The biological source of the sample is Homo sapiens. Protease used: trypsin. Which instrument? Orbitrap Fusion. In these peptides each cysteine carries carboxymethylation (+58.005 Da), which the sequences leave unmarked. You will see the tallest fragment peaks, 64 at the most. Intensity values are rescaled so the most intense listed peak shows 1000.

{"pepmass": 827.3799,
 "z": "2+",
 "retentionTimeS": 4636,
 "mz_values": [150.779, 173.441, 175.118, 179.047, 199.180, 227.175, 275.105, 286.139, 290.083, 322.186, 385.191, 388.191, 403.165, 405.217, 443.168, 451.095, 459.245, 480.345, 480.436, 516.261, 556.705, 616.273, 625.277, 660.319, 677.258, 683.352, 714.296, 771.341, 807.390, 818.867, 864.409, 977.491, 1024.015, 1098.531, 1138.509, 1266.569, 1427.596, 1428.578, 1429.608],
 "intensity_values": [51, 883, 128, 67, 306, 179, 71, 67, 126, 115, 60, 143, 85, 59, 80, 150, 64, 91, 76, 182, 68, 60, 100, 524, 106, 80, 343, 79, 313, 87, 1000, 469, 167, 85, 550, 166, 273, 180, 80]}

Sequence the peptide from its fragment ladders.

For the precursor at m/z 827.3799 in charge state 2+, the neutral mass is 1652.745 Da.

Series: y; read from: C-terminus; start: water plus a proton (19.018):
y1 175.118: +156.100 = R
y2 322.186: +147.068 = F
y3 459.245: +137.059 = H
y4 516.261: +57.016 = G
y6 660.319: +144.058 = maybe G + S; order not shown
y7 807.390: +147.071 = F
y8 864.409: +57.019 = G
y9 977.491: +113.082 = L/I
y11 1266.569: +289.078 = maybe C(+58.01) + Q; order not shown
y12 1427.596: +161.027 = C(+58.01)
Remainder from the last y ion to MH+: 226.16 = perhaps L/I + L/I

b ions read from the N-terminal end; the starting point is a proton (1.007):
b2 227.175: +226.168 = perhaps L/I + L/I
b3 388.191: +161.016 = C(+58.01)
b5 677.258: +289.067 = maybe C(+58.01) + Q; order not shown

Putting the steps together: [226.168]C[289.067]LGF[144.058]GHFR. This is not a full sequence. Any L could be I.

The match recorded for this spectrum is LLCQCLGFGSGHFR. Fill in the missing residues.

The gap of 226.168 is LL, calculated 226.168.
The gap of 289.067 is QC(cm), calculated 289.073.
The gap of 144.058 is GS, calculated 144.053.
Calculated mass 1652.744 Da; observed 1652.745 Da.

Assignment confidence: secure, 99%
Fragment assignments:
y1: 175.118
a2: 199.180
b2: 227.175
internal LC: 275.105
y2: 322.186
b3: 388.191
internal LCQ: 403.165
internal CQC: 451.095
y3: 459.245
y4: 516.261
y11-NH3 2+: 625.277
y6: 660.319
b5: 677.258
y12 2+: 714.296
y7: 807.390
prec-NH3 2+: 818.867
y8: 864.409
y9: 977.491
b10: 1138.509
y11: 1266.569
y12: 1427.596